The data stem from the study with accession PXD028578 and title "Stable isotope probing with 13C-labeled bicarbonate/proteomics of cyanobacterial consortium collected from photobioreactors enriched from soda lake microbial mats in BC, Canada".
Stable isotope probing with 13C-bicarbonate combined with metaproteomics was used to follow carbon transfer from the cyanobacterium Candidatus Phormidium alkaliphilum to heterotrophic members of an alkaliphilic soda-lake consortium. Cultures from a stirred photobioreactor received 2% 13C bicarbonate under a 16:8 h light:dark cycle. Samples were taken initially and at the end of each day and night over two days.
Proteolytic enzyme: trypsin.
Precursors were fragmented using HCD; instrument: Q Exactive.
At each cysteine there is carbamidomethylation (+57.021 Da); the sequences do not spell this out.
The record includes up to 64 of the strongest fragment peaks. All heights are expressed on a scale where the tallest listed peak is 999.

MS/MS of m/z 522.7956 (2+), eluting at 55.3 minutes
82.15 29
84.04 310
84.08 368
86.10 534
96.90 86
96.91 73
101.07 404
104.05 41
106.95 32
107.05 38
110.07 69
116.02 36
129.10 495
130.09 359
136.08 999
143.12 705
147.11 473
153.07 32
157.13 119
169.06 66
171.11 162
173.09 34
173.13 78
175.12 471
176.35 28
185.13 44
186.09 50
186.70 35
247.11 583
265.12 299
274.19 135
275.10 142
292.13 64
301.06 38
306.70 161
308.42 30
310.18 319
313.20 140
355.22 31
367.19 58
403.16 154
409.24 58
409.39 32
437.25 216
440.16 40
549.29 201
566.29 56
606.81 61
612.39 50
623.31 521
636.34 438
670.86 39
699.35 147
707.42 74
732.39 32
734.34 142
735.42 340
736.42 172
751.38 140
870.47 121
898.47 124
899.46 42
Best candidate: GVRPPEVYK
How sure: very likely
Modifications: none; Calculated monoisotopic mass: 1043.5764 Da; Explained intensity: 41%; Backbone bonds with an ion: 4 of 8; Precursor neutral mass: 1043.577 Da
Explained peaks:
82.15 29 ?
84.04 310 imm(E-H2O)
84.08 368 imm(K-NH3)
86.10 534 ?
96.90 86 ?
96.91 73 ?
101.07 404 ?
104.05 41 ?
106.95 32 ?
107.05 38 ?
110.07 69 ?
116.02 36 ?
129.10 495 a2
130.09 359 y1-NH3
136.08 999 imm(Y)
143.12 705 ?
147.11 473 y1
153.07 32 ?
157.13 119 ?
169.06 66 ?
171.11 162 ?
173.09 34 ?
173.13 78 ?
175.12 471 ?
176.35 28 ?
185.13 44 ?
186.09 50 ?
186.70 35 ?
247.11 583 ?
265.12 299 ?
274.19 135 ?
275.10 142 ?
292.13 64 ?
301.06 38 ?
306.70 161 ?
308.42 30 ?
310.18 319 y2
313.20 140 b3
355.22 31 ?
367.19 58 ?
403.16 154 ?
409.24 58 y3
409.39 32 ?
437.25 216 ?
440.16 40 ?
549.29 201 ?
566.29 56 ?
606.81 61 ?
612.39 50 ?
623.31 521 ?
636.34 438 b6
670.86 39 ?
699.35 147 ?
707.42 74 a7
732.39 32 y6
734.34 142 ?
735.42 340 b7
736.42 172 ?
751.38 140 ?
870.47 121 y7-H2O
898.47 124 b8
899.46 42 ?